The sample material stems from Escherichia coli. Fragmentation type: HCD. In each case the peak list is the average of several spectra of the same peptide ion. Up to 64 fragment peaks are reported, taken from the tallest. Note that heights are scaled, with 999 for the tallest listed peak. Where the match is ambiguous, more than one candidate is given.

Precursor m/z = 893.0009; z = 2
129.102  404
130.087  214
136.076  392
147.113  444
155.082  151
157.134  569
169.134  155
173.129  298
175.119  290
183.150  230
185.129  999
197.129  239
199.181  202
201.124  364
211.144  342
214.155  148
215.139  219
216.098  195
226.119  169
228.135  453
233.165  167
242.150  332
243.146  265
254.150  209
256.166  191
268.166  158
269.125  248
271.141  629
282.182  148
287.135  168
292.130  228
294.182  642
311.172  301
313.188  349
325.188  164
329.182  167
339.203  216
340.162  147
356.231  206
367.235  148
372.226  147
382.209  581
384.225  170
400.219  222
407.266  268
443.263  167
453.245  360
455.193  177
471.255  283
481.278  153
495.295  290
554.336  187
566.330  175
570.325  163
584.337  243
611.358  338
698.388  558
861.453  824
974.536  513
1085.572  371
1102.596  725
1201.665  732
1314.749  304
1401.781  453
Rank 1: IAAGASLVQIYSGFIFK (99%)
Modifications: none; Intensity explained: 71%; Taxon: Escherichia coli; Order taken from the database: I1-A2
Peak assignments:
129.102  404 = y1-H2O
130.087  214 = y1-NH3
136.076  392 = immonium Y
147.113  444 = y1
155.082  151 = unknown
157.134  569 = a2
169.134  155 = unknown
173.129  298 = internal SL-CO
175.119  290 = unknown
183.150  230 = unknown
185.129  999 = b2
197.129  239 = unknown
199.181  202 = unknown
201.124  364 = internal SL
211.144  342 = unknown
214.155  148 = internal QI-CO
215.139  219 = unknown
216.098  195 = internal GAS
226.119  169 = unknown
228.135  453 = internal VQ
233.165  167 = unknown
242.150  332 = internal QI
243.146  265 = unknown
254.150  209 = unknown
256.166  191 = b3
268.166  158 = unknown
269.125  248 = unknown
271.141  629 = internal AAGA
282.182  148 = unknown
287.135  168 = internal AGAS
292.130  228 = internal SGF
294.182  642 = y2
311.172  301 = unknown
313.188  349 = b4
325.188  164 = unknown
329.182  167 = internal GASL
339.203  216 = unknown
340.162  147 = unknown
356.231  206 = a5
367.235  148 = unknown
372.226  147 = unknown
382.209  581 = unknown
384.225  170 = b5
400.219  222 = unknown
407.266  268 = y3
443.263  167 = a6
453.245  360 = b6-H2O
455.193  177 = internal YSGF
471.255  283 = b6
481.278  153 = unknown
495.295  290 = unknown
554.336  187 = y4
566.330  175 = b7-H2O
570.325  163 = unknown
584.337  243 = b7
611.358  338 = y5
698.388  558 = y6
861.453  824 = y7
974.536  513 = y8
1085.572  371 = y9-NH3
1102.596  725 = y9
1201.665  732 = y10
1314.749  304 = y11
1401.781  453 = y12